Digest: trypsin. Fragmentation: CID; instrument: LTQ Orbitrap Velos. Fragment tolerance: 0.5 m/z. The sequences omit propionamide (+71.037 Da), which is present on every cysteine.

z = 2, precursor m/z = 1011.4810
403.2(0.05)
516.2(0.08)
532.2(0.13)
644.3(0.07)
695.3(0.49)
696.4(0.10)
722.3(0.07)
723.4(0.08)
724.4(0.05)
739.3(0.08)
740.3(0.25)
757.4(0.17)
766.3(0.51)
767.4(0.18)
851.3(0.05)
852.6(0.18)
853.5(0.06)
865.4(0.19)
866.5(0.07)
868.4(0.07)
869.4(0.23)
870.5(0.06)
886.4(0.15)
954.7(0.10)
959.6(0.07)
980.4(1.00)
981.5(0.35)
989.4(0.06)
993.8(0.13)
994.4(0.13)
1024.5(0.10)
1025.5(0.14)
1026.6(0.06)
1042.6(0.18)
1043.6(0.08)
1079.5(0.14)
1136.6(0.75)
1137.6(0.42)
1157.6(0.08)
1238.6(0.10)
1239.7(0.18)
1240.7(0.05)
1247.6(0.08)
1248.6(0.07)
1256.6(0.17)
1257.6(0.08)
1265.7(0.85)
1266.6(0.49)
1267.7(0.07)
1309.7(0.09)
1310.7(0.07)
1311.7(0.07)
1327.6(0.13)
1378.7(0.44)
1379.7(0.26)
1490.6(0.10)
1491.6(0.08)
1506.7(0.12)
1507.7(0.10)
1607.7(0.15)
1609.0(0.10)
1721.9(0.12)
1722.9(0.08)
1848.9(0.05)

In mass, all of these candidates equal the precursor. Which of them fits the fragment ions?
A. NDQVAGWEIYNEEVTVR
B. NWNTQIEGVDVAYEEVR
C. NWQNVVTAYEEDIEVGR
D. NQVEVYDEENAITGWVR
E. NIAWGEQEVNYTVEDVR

B
Match counts for b and y ions: 1 for A, 23 for B, 3 for C, 1 for D and 1 for E.

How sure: secure
Peak annotations: 403.2 y3 | 516.2 b4 | 532.2 y4 | 644.3 b5 | 695.3 y5 | 696.4 y5+i | 739.3 b6-H2O | 740.3 b6-NH3 | 757.4 b6 | 766.3 y6 | 767.4 y6+i | 852.6 y15-H2O^2 | 865.4 y7 | 866.5 y7+i | 868.4 b7-H2O | 869.4 b7-NH3 | 870.5 b7-NH3+i | 886.4 b7 | 954.7 y16^2 | 980.4 y8 | 981.5 y8+i | 1024.5 b9-H2O | 1025.5 b9-NH3 | 1026.6 b9-NH3+i | 1079.5 y9 | 1136.6 y10 | 1137.6 y10+i | 1157.6 b10 | 1238.6 b11-H2O | 1247.6 y11-H2O | 1256.6 b11 | 1257.6 b11+i | 1265.7 y11 | 1266.6 y11+i | 1309.7 b12-H2O | 1327.6 b12 | 1378.7 y12 | 1379.7 y12+i | 1490.6 b13 | 1491.6 b13+i | 1506.7 y13 | 1507.7 y13+i | 1607.7 y14 | 1721.9 y15 | 1722.9 y15+i